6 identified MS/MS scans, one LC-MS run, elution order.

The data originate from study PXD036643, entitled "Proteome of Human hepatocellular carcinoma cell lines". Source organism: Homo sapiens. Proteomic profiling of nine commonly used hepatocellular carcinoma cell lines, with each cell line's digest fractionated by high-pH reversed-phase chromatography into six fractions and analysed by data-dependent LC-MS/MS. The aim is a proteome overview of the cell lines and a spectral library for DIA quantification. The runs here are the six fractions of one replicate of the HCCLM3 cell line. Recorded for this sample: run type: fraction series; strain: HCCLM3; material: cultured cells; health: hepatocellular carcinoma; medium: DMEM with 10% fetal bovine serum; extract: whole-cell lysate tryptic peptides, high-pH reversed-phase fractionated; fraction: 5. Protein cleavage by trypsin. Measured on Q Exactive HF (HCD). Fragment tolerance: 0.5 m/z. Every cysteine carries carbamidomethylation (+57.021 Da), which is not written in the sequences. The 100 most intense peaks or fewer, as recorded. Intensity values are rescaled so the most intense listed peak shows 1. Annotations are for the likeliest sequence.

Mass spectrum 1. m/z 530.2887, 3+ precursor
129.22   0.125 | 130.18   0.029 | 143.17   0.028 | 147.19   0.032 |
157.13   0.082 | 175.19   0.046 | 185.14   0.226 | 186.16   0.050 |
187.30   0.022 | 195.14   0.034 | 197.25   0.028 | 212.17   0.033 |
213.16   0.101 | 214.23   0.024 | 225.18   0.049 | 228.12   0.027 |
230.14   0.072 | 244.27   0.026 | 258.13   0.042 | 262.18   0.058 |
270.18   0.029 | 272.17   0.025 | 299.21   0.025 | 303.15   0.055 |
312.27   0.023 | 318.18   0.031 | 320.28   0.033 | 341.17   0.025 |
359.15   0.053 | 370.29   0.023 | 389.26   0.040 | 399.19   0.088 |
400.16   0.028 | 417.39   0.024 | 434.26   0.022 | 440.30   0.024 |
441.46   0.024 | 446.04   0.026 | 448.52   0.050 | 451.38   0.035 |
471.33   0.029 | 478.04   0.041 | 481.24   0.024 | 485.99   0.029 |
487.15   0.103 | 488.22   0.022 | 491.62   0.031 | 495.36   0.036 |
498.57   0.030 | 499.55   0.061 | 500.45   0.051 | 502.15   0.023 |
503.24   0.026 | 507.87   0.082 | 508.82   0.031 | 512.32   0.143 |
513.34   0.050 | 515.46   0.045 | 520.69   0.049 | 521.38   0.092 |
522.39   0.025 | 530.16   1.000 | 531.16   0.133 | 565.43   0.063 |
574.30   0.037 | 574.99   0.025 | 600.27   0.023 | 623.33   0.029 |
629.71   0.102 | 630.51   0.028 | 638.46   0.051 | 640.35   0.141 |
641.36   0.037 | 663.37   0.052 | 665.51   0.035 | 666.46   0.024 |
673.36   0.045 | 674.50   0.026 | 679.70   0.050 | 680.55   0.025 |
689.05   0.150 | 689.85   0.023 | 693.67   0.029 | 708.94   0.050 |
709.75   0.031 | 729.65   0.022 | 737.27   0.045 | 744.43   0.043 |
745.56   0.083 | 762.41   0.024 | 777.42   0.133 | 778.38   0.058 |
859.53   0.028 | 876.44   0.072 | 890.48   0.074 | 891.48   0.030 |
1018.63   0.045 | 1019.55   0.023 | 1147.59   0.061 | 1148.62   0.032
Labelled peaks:
175.19 → y1 +R
262.18 → y2 +S
399.19 → y3 +H
512.32 → y4 +L
640.35 → y5 +Q
777.42 → y6 +H
389.26 → y6 2+
890.48 → y7 +L
446.04 → y7 2+
1018.63 → y8 +Q
1147.59 → y9 +E
574.30 → y9 2+
638.46 → y10 2+ +Q
689.05 → y11 2+ +T
745.56 → y12 2+ +L
213.16 → b2 +VL
157.13 → y1-H2O
623.33 → y5-NH3
195.14 → b2-H2O
185.14 → a2
400.16 → y3 iso1
513.34 → y4 iso1
641.36 → y5 iso1
778.38 → y6 iso1
891.48 → y7 iso1
1019.55 → y8 iso1
1148.62 → y9 iso1
Suggested sequence: VLTQEQLHQLHSR
Certainty: 99%
Mods: none
Formula: C68H113N23O21
Precursor mass error: -2.4 ppm
From protein: Dynactin subunit 1 (DCTN1, Q14203)

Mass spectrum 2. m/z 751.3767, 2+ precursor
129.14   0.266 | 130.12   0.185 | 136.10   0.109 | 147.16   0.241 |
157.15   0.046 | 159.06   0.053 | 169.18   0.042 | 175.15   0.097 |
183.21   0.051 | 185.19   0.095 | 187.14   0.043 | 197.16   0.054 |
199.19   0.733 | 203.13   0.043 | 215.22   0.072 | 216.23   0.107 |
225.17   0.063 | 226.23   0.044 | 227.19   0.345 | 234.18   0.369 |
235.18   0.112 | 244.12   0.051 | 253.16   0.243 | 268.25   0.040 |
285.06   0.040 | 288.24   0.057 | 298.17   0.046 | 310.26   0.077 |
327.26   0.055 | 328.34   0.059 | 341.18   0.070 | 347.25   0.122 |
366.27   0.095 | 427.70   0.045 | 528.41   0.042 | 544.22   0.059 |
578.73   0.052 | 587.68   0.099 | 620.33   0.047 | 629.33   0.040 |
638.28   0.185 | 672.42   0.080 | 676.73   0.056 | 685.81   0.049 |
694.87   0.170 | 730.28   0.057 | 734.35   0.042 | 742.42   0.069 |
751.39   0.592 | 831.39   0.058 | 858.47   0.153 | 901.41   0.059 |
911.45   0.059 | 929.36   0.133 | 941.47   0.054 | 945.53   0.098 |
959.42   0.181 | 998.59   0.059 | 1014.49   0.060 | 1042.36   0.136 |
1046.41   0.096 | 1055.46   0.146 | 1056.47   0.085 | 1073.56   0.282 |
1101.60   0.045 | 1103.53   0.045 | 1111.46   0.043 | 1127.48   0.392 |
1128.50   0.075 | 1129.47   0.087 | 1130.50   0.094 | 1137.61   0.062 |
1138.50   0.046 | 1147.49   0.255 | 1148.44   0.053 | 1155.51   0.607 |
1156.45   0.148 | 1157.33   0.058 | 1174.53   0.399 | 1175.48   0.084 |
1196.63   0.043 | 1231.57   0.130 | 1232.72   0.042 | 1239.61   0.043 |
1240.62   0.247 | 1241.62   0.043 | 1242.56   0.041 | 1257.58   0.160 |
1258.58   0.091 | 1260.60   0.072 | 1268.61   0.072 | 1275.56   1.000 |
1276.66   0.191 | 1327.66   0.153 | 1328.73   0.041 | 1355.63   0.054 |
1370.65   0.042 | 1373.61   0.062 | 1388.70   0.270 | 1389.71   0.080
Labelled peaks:
147.16 → y1 +K
234.18 → y2 +S
347.25 → y3 +L
672.42 → y6 +SSE(na)
858.47 → y7 +W
959.42 → y8 +T
1073.56 → y9 +N
1174.53 → y10 +T
1275.56 → y11 +T
638.28 → y11 2+
1388.70 → y12 +L
694.87 → y12 2+
227.19 → b2 +IL
328.34 → b3 +T
1155.51 → b10
1268.61 → b11 +L
1355.63 → b12 +S
129.14 → y1-H2O
216.23 → y2-H2O
941.47 → y8-H2O
1055.46 → y9-H2O
1257.58 → y11-H2O
1370.65 → y12-H2O
310.26 → b3-H2O
1137.61 → b10-H2O
199.19 → a2
1240.62 → a11
1327.66 → a12
742.42 → prec-H2O 2+
159.06 → imm(W)
1156.45 → b10 iso1
1175.48 → y10 iso1
1276.66 → y11 iso1
1389.71 → y12 iso1
Suggested sequence: ILTTNTWSSELSK plus a sodium ion in place of a proton (+21.982 Da), site not determined
Certainty: 90%
From protein: UDP-glucose 6-dehydrogenase (UGDH, O60701)

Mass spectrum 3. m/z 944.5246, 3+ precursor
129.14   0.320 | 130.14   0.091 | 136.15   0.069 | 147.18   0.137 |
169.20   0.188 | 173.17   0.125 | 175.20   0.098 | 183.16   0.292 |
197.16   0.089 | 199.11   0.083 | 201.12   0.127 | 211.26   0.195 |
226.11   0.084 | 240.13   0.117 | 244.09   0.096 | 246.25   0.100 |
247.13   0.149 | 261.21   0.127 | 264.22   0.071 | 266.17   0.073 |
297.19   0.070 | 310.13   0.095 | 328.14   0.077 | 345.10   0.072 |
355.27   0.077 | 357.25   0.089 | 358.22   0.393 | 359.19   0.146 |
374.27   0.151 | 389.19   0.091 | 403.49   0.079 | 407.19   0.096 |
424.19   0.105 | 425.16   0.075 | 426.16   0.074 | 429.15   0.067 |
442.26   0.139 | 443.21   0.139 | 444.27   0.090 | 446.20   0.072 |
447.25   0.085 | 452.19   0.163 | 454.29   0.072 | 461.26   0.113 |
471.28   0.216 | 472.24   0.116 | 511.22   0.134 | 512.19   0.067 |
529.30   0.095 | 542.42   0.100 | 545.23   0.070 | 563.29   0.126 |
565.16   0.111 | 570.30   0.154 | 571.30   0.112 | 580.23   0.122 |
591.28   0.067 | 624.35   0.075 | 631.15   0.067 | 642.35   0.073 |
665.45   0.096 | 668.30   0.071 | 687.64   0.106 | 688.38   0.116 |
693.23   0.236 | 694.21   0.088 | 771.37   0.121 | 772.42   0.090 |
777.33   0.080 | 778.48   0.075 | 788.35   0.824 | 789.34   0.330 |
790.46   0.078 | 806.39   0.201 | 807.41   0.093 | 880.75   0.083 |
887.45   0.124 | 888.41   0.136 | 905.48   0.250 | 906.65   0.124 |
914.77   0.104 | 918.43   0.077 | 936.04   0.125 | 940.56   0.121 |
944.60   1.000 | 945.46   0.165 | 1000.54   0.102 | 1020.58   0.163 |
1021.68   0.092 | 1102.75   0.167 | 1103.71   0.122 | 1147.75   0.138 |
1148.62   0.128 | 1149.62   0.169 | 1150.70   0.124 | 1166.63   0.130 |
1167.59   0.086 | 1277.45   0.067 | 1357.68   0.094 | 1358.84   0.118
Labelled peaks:
147.18 → y1 +K
461.26 → y4 +NSI
788.35 → y7 +PTE
887.45 → y8 +V
1000.54 → y9 +L
1147.75 → y10 +F
1357.68 → y12 +PI
452.19 → b4
580.23 → b5 +Q
693.23 → b6 +I
806.39 → b7 +L
905.48 → b8 +V
1020.58 → b9 +D
1149.62 → b10 +E
129.14 → y1-H2O
771.37 → y7-NH3
297.19 → b3-H2O
888.41 → b8-NH3
694.21 → b6 iso1
789.34 → y7 iso1
807.41 → b7 iso1
906.65 → b8 iso1
1021.68 → b9 iso1
1150.70 → b10 iso1
Suggested sequence: KGEHQILVDEKPVPIFLVPTENSIK isolated at M+1
Certainty: 98%
Mods: none
Formula: C130H212N32O38
From protein: E3 ubiquitin-protein ligase DTX3L (DTX3L, Q8TDB6)

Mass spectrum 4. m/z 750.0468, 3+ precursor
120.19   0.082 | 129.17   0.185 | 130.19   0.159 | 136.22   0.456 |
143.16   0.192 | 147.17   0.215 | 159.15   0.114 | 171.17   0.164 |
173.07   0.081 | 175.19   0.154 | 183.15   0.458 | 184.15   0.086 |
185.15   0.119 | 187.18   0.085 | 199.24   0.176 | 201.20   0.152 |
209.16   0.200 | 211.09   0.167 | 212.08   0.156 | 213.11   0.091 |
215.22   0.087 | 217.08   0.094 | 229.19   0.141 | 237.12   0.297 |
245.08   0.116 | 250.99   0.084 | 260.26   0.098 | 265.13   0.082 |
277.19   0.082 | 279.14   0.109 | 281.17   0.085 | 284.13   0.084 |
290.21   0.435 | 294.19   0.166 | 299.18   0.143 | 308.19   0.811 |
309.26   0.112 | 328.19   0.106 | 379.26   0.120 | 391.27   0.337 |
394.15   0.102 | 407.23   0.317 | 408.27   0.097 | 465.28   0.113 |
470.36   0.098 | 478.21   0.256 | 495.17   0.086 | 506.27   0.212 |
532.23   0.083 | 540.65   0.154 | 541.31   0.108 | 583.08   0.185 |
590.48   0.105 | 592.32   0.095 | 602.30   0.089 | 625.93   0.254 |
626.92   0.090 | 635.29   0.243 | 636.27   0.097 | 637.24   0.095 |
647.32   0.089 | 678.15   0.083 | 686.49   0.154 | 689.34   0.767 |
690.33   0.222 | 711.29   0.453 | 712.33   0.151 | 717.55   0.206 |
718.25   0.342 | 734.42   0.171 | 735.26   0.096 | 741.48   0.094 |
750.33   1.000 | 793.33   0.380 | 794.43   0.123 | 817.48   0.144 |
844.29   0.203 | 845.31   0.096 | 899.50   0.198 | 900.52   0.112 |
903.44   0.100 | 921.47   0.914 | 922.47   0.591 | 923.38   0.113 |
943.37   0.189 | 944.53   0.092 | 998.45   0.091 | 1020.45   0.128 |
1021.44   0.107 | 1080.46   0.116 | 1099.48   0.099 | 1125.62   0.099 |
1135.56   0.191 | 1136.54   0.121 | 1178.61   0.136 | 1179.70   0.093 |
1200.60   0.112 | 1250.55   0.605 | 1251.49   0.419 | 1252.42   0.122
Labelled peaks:
147.17 → y1 +K
294.19 → y2 +F
391.27 → y3 +P
478.21 → y4 +S
592.32 → y5 +N
689.34 → y6 +P
899.50 → y8 +PI
1135.56 → y10 +D(na)V
921.47 → y16 2+
171.17 → b2 +GL
308.19 → b3 +H
407.23 → b4 +V
506.27 → b5 +V
635.29 → b6 +E
734.42 → b7 +V
290.21 → b3-H2O
817.48 → b8-H2O
379.26 → a4
625.93 → y11 2+ or b11 2+
998.45 → b9 or y9
1250.55 → y11 or b11
120.19 → imm(F)
136.22 → imm(Y)
408.27 → b4 iso1
636.27 → b6 iso1
690.33 → y6 iso1
735.26 → b7 iso1
900.52 → y8 iso1
1136.54 → y10 iso1
Suggested sequence: GLHVVEVTYDDVPIPNSPFK + a sodium ion in place of a proton (+21.982 Da) (site open)
Certainty: 90%
From protein: Filamin-B (FLNB, O75369)

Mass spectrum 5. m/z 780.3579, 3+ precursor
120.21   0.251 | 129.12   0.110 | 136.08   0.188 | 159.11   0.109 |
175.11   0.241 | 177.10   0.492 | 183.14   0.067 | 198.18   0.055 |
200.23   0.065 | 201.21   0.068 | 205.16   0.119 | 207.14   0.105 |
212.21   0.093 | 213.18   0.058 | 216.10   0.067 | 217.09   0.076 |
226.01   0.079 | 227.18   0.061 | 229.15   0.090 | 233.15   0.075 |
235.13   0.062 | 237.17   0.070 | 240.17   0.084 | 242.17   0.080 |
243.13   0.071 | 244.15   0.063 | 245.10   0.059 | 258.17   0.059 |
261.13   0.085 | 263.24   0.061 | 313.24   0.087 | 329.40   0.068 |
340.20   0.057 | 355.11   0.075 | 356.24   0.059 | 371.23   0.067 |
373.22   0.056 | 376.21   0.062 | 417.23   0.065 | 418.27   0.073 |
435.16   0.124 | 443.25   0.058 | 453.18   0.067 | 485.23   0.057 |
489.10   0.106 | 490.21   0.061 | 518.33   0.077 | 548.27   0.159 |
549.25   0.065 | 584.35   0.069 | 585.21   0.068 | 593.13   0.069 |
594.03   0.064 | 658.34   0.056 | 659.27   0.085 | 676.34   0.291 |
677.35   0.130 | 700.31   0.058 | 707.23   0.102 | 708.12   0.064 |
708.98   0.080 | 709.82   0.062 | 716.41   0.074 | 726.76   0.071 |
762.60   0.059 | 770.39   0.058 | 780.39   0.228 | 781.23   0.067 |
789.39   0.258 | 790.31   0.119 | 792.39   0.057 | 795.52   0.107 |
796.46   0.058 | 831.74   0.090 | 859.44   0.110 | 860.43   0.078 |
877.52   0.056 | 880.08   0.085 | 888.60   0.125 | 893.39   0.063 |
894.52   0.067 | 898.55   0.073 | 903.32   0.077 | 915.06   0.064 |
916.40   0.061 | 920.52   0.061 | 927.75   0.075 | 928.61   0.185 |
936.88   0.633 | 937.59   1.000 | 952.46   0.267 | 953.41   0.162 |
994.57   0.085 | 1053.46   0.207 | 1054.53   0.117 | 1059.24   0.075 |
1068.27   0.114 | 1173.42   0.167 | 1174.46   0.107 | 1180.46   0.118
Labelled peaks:
175.11 → y1 +R
435.16 → y3 +ME
548.27 → y4 +L
676.34 → y5 +Q
789.39 → y6 +L
952.46 → y7 +Y
1053.46 → y8 +T
716.41 → y11 2+ +E(na)NL
888.60 → y14 2+ +NTE
936.88 → y15 2+ +P
994.57 → y16 2+ +D
1068.27 → y17 2+ +F
205.16 → b2 +GF
1173.42 → b10
417.23 → y3-H2O
658.34 → y5-H2O
659.27 → y5-NH3
177.10 → a2
136.08 → imm(Y)
549.25 → y4 iso1
677.35 → y5 iso1
790.31 → y6 iso1
953.41 → y7 iso1
1054.53 → y8 iso1
1174.46 → b10 iso1
Suggested sequence: GFFDPNTEENLTYLQLMER + a sodium ion in place of a proton (+21.982 Da) (site open)
Certainty: 90%
From protein: Plectin (PLEC, Q15149)

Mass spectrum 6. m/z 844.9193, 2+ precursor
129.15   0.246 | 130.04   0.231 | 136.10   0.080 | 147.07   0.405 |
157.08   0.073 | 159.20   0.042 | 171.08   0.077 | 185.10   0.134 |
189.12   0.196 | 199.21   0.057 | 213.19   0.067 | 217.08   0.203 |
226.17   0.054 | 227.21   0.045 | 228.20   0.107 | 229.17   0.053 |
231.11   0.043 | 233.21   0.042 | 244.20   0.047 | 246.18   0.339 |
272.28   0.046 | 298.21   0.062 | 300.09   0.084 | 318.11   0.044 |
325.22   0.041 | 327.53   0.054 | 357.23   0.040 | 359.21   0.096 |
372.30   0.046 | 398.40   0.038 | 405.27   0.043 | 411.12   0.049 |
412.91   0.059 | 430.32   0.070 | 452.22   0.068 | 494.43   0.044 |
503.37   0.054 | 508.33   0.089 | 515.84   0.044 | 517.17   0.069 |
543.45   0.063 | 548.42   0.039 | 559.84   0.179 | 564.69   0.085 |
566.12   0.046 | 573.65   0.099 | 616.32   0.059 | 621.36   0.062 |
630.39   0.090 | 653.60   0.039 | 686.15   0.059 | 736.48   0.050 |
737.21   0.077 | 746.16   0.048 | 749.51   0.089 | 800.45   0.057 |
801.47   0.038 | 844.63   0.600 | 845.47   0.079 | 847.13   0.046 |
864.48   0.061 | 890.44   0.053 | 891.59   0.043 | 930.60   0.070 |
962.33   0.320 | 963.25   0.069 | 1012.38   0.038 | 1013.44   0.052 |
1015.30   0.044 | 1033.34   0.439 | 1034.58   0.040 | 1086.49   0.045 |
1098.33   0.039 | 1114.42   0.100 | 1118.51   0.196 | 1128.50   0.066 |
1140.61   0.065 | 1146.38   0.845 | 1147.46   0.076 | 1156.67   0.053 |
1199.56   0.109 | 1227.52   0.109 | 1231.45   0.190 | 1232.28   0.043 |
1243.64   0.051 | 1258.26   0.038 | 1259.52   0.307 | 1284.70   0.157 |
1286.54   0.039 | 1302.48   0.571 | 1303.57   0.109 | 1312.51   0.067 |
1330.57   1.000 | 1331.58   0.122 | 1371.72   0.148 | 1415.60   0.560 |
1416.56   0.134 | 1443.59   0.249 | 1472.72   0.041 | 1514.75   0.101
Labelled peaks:
147.07 → y1 +K
246.18 → y2 +V
359.21 → y3 +I
430.32 → y4 +A
543.45 → y5 +L
864.48 → y8 +D(na)AL
1140.61 → y10 +FE
1227.52 → y11 +S
1284.70 → y12 +G
1371.72 → y13 +S
1472.72 → y14 +T
217.08 → b2 +SE
318.11 → b3 +T
405.27 → b4 +S
962.33 → b9
1033.34 → b10 +A
1146.38 → b11 +L
1259.52 → b12 +L
1330.57 → b13 +A
1443.59 → b14 +I
129.15 → y1-H2O
228.20 → y2-H2O
300.09 → b3-H2O
1015.30 → b10-H2O
1128.50 → b11-H2O
1312.51 → b13-H2O
189.12 → a2
1415.60 → a14
1514.75 → a15
963.25 → b9 iso1
1147.46 → b11 iso1
1331.58 → b13 iso1
Suggested sequence: SETSGSFEDALLAIVK with a sodium ion in place of a proton (+21.982 Da); the site is not settled
Certainty: 90%
From protein: Annexin A4 (ANXA4, P09525)